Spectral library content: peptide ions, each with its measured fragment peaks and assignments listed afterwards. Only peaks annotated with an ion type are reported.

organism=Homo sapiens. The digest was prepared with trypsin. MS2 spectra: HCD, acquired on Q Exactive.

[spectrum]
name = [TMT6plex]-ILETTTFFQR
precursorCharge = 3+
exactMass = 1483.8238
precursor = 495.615
| m/z (Th) | intensity | assignment |
| ----- | ----- | ----- |
| 101.071 | 9 | immonium Q |
| 102.055 | 32 | immonium E |
| 112.087 | 5 | immonium R-NH3 |
| 120.081 | 100 | immonium F |
| 158.091 | 5 | y1-NH3 |
| 175.107 | 6 | int TT-CO |
| 175.118 | 43 | y1 |
| 185.092 | 16 | int TT-H2O |
| 203.102 | 3 | int TT |
| 221.128 | 19 | int TF-CO |
| 230.169 | 33 | tag ion |
| 249.123 | 8 | int TF |
| 276.133 | 11 | int FQ |
| 286.150 | 21 | y2-NH3 |
| 303.177 | 19 | y2 |
| 315.258 | 25 | a1 |
| 343.253 | 72 | b1 |
| 428.343 | 7 | a2 |
| 433.218 | 10 | y3-NH3 |
| 450.245 | 62 | y3 |
| 456.337 | 72 | b2 |
| 557.385 | 16 | a3 |
| 580.284 | 4 | y4-NH3 |
| 585.380 | 66 | b3 |
| 597.313 | 52 | y4 |
| 658.432 | 6 | a4 |
| 668.417 | 23 | b4-H2O |
| 680.349 | 3 | y5-H2O |
| 686.427 | 18 | b4 |
| 698.360 | 34 | y5 |
| 769.464 | 11 | b5-H2O |
| 787.475 | 4 | b5 |
| 799.408 | 9 | y6 |
| 870.509 | 4 | b6-H2O |
Est. probability: 0.99

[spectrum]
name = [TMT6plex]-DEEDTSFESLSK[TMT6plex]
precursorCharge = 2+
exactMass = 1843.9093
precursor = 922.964
| m/z (Th) | intensity | assignment |
| ----- | ----- | ----- |
| 102.055 | 13 | immonium E |
| 120.081 | 6 | immonium F |
| 230.169 | 100 | tag ion |
| 345.196 | 28 | b1 |
| 376.275 | 41 | y1 |
| 446.244 | 11 | a2 |
| 463.307 | 25 | y2 |
| 474.239 | 18 | b2 |
| 576.390 | 6 | y3 |
| 603.284 | 13 | b3 |
| 663.424 | 22 | y4 |
| 718.309 | 49 | b4 |
| 792.461 | 5 | y5 |
| 819.350 | 12 | b5 |
| 906.384 | 15 | b6 |
| 913.952 | 11 | prec-H2O^2+ |
| 939.533 | 10 | y6 |
| 1026.558 | 6 | y7 |
| 1035.444 | 4 | b7-H2O |
| 1127.615 | 21 | y8 |
| 1182.491 | 16 | b8 |
| 1242.638 | 5 | y9 |
| 1251.513 | 4 | b9-H2O |
| 1269.528 | 10 | b9 |
| 1364.600 | 4 | b10-H2O |
| 1382.599 | 4 | b10 |
Est. probability: 0.99

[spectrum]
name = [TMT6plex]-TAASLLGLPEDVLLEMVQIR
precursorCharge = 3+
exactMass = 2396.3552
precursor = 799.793
| m/z (Th) | intensity | assignment |
| ----- | ----- | ----- |
| 101.071 | 2 | immonium Q |
| 158.092 | 5 | y1-NH3 |
| 175.118 | 21 | y1 |
| 199.107 | 13 | int PE-CO |
| 199.179 | 3 | int LL-CO |
| 214.154 | 3 | int QI-CO |
| 227.101 | 19 | int PE |
| 227.174 | 3 | int LL |
| 228.133 | 3 | int VQ |
| 230.168 | 6 | tag ion |
| 242.149 | 2 | int QI |
| 243.133 | 5 | int LE |
| 261.088 | 2 | int EM |
| 271.175 | 4 | y2-NH3 |
| 288.201 | 8 | y2 |
| 331.216 | 5 | b1 |
| 342.127 | 79 | int PED |
| 356.215 | 4 | int LLE |
| 359.173 | 3 | int MVQ |
| 374.172 | 3 | int LEM |
| 399.231 | 3 | y3-NH3 |
| 402.253 | 7 | b2 |
| 416.259 | 11 | y3 |
| 441.195 | 19 | int PEDV |
| 455.210 | 4 | int LPED |
| 473.290 | 14 | b3 |
| 515.327 | 11 | y4 |
| 532.326 | 2 | a4 |
| 542.311 | 9 | b4-H2O |
| 554.279 | 7 | int PEDVL |
| 560.321 | 39 | b4 |
| 645.409 | 10 | a5 |
| 646.366 | 24 | y5 |
| 655.394 | 12 | b5-H2O |
| 673.405 | 60 | b5 |
| 757.397 | 2 | y6-H2O |
| 758.492 | 3 | a6 |
| 775.408 | 30 | y6 |
| 786.488 | 30 | b6 |
| 843.509 | 100 | b7 |
| 888.491 | 35 | y7 |
| 928.597 | 10 | a8 |
| 956.592 | 39 | b8 |
| 1001.575 | 28 | y8 |
| 1100.643 | 11 | y9 |
| 1215.670 | 12 | y10 |
| 1297.713 | 4 | b11 |
| 1344.711 | 5 | y11 |
| 1441.764 | 31 | y12 |
Est. probability: 0.99

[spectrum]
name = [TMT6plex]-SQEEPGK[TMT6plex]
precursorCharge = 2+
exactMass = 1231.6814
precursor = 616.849
| m/z (Th) | intensity | assignment |
| ----- | ----- | ----- |
| 101.071 | 2 | immonium Q |
| 102.055 | 2 | immonium E |
| 230.169 | 69 | tag ion |
| 289.207 | 10 | a1 |
| 317.202 | 20 | b1 |
| 376.276 | 15 | y1 |
| 417.266 | 7 | a2 |
| 427.251 | 3 | b2-H2O |
| 433.297 | 8 | y2 |
| 445.261 | 15 | b2 |
| 512.340 | 1 | y3-H2O |
| 530.350 | 100 | y3 |
| 546.308 | 18 | a3 |
| 574.303 | 35 | b3 |
| 607.842 | 8 | prec-H2O^2+ |
| 641.383 | 9 | y4-H2O |
| 659.394 | 14 | y4 |
| 675.350 | 27 | a4 |
| 703.345 | 61 | b4 |
| 770.425 | 4 | y5-H2O |
| 788.434 | 11 | y5 |
| 800.398 | 4 | b5 |
| 857.420 | 5 | b6 |
| 899.468 | 3 | y6-NH3 |
| 916.500 | 5 | y6 |
Est. probability: 0.99

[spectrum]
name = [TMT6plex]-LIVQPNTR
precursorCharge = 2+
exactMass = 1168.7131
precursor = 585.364
| m/z (Th) | intensity | assignment |
| ----- | ----- | ----- |
| 101.071 | 14 | immonium Q |
| 112.087 | 11 | immonium R-NH3 |
| 158.092 | 17 | y1-NH3 |
| 175.119 | 51 | y1 |
| 230.169 | 100 | tag ion |
| 259.140 | 15 | y2-NH3 |
| 276.166 | 11 | y2 |
| 313.150 | 14 | int PNT |
| 315.259 | 29 | a1 |
| 343.254 | 51 | b1 |
| 373.182 | 8 | y3-NH3 |
| 428.343 | 10 | a2 |
| 456.338 | 42 | b2 |
| 470.235 | 34 | y4-NH3 |
| 487.262 | 27 | y4 |
| 555.407 | 51 | b3 |
| 576.853 | 4 | prec-NH3^2+ |
| 598.294 | 5 | y5-NH3 |
| 615.320 | 11 | y5 |
| 655.472 | 8 | a4 |
| 683.465 | 46 | b4 |
| 714.387 | 27 | y6 |
| 827.472 | 43 | y7 |
| 894.559 | 5 | b6 |
Est. probability: 0.99

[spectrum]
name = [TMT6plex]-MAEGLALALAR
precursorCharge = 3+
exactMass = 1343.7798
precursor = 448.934
| m/z (Th) | intensity | assignment |
| ----- | ----- | ----- |
| 102.055 | 17 | immonium E |
| 112.087 | 7 | immonium R-NH3 |
| 157.133 | 40 | int LA-CO |
| 158.092 | 16 | y1-NH3 |
| 175.118 | 65 | y1 |
| 185.128 | 32 | int LA |
| 229.128 | 17 | y2-NH3 |
| 230.169 | 34 | tag ion |
| 246.156 | 11 | y2 |
| 256.165 | 10 | int ALA |
| 333.216 | 3 | a1 |
| 342.212 | 8 | y3-NH3 |
| 359.238 | 23 | y3 |
| 361.209 | 18 | b1 |
| 404.250 | 4 | a2 |
| 430.276 | 73 | y4 |
| 432.247 | 20 | b2 |
| 533.295 | 7 | a3 |
| 543.364 | 16 | y5 |
| 561.290 | 23 | b3 |
| 614.400 | 23 | y6 |
| 618.310 | 100 | b4 |
| 703.398 | 16 | a5 |
| 731.393 | 39 | b5 |
| 802.431 | 22 | b6 |
Est. probability: 0.99